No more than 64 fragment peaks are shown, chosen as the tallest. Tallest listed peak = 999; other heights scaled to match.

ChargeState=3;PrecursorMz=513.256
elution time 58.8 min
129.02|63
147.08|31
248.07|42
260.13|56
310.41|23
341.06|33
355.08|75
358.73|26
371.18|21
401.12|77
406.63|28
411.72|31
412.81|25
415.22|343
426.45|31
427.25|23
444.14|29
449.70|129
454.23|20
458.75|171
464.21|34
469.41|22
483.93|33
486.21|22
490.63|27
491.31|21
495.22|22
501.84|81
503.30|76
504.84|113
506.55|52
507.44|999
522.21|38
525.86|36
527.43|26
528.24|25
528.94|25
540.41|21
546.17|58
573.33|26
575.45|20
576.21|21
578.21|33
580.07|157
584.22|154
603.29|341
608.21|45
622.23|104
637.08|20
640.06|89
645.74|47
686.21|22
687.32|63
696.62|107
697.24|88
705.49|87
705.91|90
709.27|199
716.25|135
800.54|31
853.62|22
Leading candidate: KEITEDLSNEMTK - 99%
Molecular formula: C63H108N16O26S
Theoretical neutral mass: 1536.7341 Da
Matched intensity: 59%
Protein: ATP synthase subunit alpha (atpA, S7UXU7)
Species: Desulfococcus multivorans
Precursor neutral mass: 1536.746 Da
Order taken from the database: E2-I3, T4-E5, N9-E10
Interpreted peaks:
* 507.44 = p-H2O+++
* 415.22 = b7++
* 709.27 = y6+
* 458.75 = b8++
* 580.07 = b10++
* 584.22 = y10++ or b5-NH3+
* 716.25 = b6+
* 449.70 = b8-H2O++
* 696.62 = b12++ or y12-H2O++
* 622.23 = y5+
* 705.49 = y12++
* 355.08 = y6++
* 645.74 = b11++
* 248.07 = y2+
* 147.08 = y1+
* 411.72 = y7++
* 358.73 = b6++
* 469.41 = y8++
* 371.18 = b3+
* 454.23 = b4-H2O+

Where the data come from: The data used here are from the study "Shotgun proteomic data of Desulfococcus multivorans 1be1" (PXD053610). The sample was taken from Desulfococcus multivorans DSM 2059. Recorded for this sample: strain: 1be1 (DSM 2059); material: cells; extract: whole-cell lysate, tryptic digest (soluble proteins, shotgun). Digestion protease: trypsin. Spectrometer: Bruker Daltonics amaZon series. Expect fragment mass errors of up to 0.5 m/z.